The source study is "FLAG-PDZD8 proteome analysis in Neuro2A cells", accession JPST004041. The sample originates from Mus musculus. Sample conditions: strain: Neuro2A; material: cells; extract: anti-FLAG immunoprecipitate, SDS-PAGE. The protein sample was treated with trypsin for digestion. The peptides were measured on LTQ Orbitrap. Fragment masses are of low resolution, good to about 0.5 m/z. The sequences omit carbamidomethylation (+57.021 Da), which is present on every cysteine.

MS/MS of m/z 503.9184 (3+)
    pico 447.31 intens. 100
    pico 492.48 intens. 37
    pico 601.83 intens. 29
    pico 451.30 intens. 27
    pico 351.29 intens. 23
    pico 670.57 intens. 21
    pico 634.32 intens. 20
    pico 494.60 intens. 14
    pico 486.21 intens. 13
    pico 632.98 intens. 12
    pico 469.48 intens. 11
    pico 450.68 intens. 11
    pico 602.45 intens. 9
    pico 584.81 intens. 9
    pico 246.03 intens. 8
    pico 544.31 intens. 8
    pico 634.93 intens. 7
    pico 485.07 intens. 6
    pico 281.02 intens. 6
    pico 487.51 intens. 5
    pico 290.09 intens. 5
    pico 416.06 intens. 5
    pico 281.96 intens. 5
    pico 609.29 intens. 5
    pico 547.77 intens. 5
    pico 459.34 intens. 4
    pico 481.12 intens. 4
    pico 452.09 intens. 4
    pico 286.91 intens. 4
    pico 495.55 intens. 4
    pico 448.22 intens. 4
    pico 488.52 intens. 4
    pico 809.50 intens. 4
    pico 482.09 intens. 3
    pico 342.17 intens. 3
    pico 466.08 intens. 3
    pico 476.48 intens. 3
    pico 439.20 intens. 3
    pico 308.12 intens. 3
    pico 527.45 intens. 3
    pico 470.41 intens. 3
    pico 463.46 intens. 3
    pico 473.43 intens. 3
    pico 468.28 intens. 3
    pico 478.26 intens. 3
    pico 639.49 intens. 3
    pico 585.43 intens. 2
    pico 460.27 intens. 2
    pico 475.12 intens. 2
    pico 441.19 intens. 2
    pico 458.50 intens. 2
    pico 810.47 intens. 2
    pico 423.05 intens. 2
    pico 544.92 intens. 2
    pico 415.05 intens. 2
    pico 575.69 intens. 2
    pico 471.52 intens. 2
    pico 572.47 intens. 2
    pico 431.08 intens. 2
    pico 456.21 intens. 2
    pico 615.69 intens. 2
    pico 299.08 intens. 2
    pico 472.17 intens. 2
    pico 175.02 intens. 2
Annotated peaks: 246.03 -> y2, 351.29 -> y6^2, 451.30 -> y8^2, 544.31 -> y10^2, 601.83 -> y11^2, 670.57 -> y12^2, 447.31 -> y12^3, 308.12 -> b3, 609.29 -> b6, 809.50 -> b8, 632.98 -> b12^2, 810.47 -> b8+i
Likeliest peptide: GIHDADAEARVEAR
P(correct): 0.90
Formula: C61H100N22O23
Calculated mass: 1508.7332 Da
Error: +0.1 ppm
Explained intensity: 48%
Bond coverage: 6 of 13
Measured neutral mass: 1508.733 Da